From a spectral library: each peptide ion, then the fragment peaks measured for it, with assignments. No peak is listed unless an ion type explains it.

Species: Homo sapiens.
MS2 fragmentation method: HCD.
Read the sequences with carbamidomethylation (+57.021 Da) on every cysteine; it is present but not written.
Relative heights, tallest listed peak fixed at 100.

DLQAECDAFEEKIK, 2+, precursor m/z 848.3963
```text
• 101.071,48 <Imm-Q>
• 102.055,10 <Imm-E>
• 120.081,16 <Imm-F>
• 129.102,49 <y1-H2O>
• 130.086,12 <y1-NH3>
• 147.113,14 <y1>
• 200.103,8 <QA internal>
• 201.123,100 <a2>
• 229.118,25 <b2>
• 242.149,6 <LQ internal>
• 260.196,8 <y2>
• 276.066,7 <CD internal>
• 277.117,8 <FE internal>
• 347.101,9 <CDA internal>
• 357.176,20 <b3>
• 388.291,8 <y3>
• 517.336,10 <y4>
• 646.377,7 <y5>
• 864.486,8 <y7>
```
Reliability: 99%